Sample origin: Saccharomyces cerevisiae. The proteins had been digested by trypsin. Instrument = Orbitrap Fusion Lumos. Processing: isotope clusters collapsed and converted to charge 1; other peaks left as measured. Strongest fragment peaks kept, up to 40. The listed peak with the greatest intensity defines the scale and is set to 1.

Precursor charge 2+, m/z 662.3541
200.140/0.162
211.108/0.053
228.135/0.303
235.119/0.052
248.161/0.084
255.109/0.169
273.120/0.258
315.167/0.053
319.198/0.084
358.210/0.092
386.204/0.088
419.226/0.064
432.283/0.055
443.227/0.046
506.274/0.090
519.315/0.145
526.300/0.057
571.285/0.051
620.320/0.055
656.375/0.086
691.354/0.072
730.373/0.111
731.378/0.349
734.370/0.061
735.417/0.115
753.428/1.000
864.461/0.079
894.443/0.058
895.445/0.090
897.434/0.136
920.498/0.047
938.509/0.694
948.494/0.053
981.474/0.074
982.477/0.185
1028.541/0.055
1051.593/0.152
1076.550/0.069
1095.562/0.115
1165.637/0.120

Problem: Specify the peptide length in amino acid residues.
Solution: Residues: 13.

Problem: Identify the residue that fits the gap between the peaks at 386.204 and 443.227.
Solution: The spacing of 57.023 matches glycine (G), whose residue mass is 57.021.

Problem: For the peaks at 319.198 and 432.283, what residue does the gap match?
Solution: Spacing 113.085 -> leucine or isoleucine (L/I), residue mass 113.084.

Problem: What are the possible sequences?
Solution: GTNLGQPHSLATK - 99%

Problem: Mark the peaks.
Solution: 248.16 [y2], 319.20 [y3], 432.28 [y4], 519.32 [y5], 656.38 [y6], 753.43 [y7], 938.51 [y9], 1051.59 [y10], 526.30 [y10++], 1165.64 [y11], 273.12 [b3], 386.20 [b4], 443.23 [b5], 571.29 [b6], 1076.55 [b11], 735.42 [y7-H2O], 864.46 [y8-NH3], 920.50 [y9-H2O], 255.11 [b3-H2O], 358.21 [a4], 200.14 [internal NL-CO], 228.14 [internal NL], 235.12 [internal PH], 506.27 [internal PHSLA]

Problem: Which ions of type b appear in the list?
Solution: b3, b4, b5, b6 and b11.

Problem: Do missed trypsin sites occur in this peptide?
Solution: There are none.

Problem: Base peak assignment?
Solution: At m/z 753.428: y7, corresponding to the last 7 residues (PHSLATK), charge 1+.

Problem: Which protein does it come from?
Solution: Small ribosomal subunit protein uS5 (RPS2, P25443), residues 145 to 157.